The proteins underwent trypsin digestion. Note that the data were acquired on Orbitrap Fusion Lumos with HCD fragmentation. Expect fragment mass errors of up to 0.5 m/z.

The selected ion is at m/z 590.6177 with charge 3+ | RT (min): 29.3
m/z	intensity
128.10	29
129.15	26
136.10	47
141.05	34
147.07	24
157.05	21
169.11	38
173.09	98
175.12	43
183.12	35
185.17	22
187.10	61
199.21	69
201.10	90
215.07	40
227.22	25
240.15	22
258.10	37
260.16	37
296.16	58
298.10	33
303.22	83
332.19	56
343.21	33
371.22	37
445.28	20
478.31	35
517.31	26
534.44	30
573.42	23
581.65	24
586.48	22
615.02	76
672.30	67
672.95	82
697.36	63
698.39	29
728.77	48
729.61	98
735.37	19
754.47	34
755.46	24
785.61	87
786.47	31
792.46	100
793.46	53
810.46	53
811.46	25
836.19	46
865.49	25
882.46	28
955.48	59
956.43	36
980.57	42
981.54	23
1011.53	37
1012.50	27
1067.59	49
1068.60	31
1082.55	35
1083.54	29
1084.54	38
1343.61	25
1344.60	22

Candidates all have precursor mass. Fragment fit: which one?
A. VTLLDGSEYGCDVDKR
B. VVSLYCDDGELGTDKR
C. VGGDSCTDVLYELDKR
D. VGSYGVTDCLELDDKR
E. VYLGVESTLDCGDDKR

Which one? A, VTLLDGSEYGCDVDKR. How many b and y ions match? 16 for A, 6 for B, 5 for C, 5 for D and 5 for E.

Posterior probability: 0.99
What each peak is: 792.46 (y7), 173.09 (a2), 201.10 (b2), 785.61 (y14^2), 303.22 (y2), 615.02 (y11^2), 672.30 (y12^2), 955.48 (y8), 296.16 (b3-H2O), 793.46 (y7 M+1), 728.77 (y13^2), 136.10 (imm Y), 836.19 (y15^2), 175.12 (y1), 1084.54 (y9), 956.43 (y8 M+1), 183.12 (b2-H2O), 478.31 (y8^2), 517.31 (y4), 1343.61 (y12), 1344.60 (y12 M+1), 586.48 (y10^2), 157.05 (y1-H2O), 735.37 (y6)